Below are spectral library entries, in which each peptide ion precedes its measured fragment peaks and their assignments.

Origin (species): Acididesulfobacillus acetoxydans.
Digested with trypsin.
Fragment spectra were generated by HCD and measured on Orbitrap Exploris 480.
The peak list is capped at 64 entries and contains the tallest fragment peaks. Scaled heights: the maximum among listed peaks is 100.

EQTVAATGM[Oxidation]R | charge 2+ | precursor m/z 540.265
102.055 [11][a1] 129.067 [22] 129.103 [9] 147.077 [10]
147.114 [4] 155.118 [3] 173.129 [12][TV-CO internal] 175.120 [5][y1]
197.104 [2] 201.125 [4][TV internal] 212.105 [6] 213.088 [2]
222.088 [2] 223.073 [5] 226.130 [3] 230.115 [3][a2]
240.099 [34][b2-H2O] 240.131 [3] 241.080 [9][b2-NH3] 247.109 [4]
258.110 [20][b2] 258.146 [6] 276.157 [10] 295.142 [3]
297.120 [2] 306.110 [2] 313.153 [4] 315.178 [3][y3-CH4SO]
323.137 [26] 324.126 [4] 341.147 [41][b3-H2O] 359.155 [8][b3]
376.153 [4] 377.191 [8] 379.177 [9][y3] 394.212 [25]
395.202 [6] 412.220 [7] 416.227 [10][y4-CH4SO] 422.204 [12]
423.199 [4] 440.215 [14][b4-H2O] 460.240 [2] 466.743 [3][y9-H2O++]
471.314 [2] 480.224 [25][y4] 487.265 [25][y5-CH4SO] 511.257 [6][b5-H2O]
522.255 [13] 531.280 [7] 533.257 [3][y5-H2O] 551.263 [47][y5]
558.302 [70][y6-CH4SO] 604.297 [3][y6-H2O] 622.166 [2] 622.301 [100][y6]
622.432 [2] 657.372 [20][y7-CH4SO] 714.393 [2] 721.371 [27][y7]
740.408 [2] 758.419 [42][y8-CH4SO] 804.413 [3][y8-H2O] 822.418 [39][y8]
Probability correct: 99%

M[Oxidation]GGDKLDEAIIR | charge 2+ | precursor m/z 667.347
110.072 [4] 129.103 [20] 136.076 [5] 147.114 [5]
159.093 [4] 175.120 [17][y1] 205.065 [6][b2] 214.156 [3]
226.121 [3] 232.141 [3] 262.085 [2][b3] 271.179 [4][y2-NH3]
284.163 [3] 288.204 [3][y2] 305.131 [3] 313.117 [5][b4-CH4SO]
315.206 [3] 322.157 [7] 350.149 [4] 368.161 [3]
377.116 [6][b4] 396.153 [3] 472.326 [7][y4] 479.193 [3]
479.291 [7][y8++] 505.208 [4][b5] 554.294 [4][b6-CH4SO] 565.318 [6][y10++]
593.826 [6][y11++] 594.329 [6][y11++ M+1] 599.306 [2] 601.371 [14][y5]
617.332 [3] 618.310 [5] 621.838 [11] 626.342 [5]
626.834 [17] 635.347 [100][precursor-CH4SO++] 635.483 [4] 649.337 [4]
651.332 [3] 657.859 [6] 658.347 [16][precursor-H2O++] 659.329 [5]
712.336 [3] 716.398 [30][y6] 733.324 [5][b7] 735.883 [3]
768.399 [3] 782.394 [3] 785.431 [21] 829.485 [36][y7]
856.461 [8] 873.438 [3] 876.455 [4] 877.443 [3]
933.411 [3][b9] 957.585 [10][y8] 958.571 [3] 985.516 [12]
1072.595 [6][y9] 1091.574 [3] 1148.571 [4] 1186.652 [7][y11]
Probability correct: 99%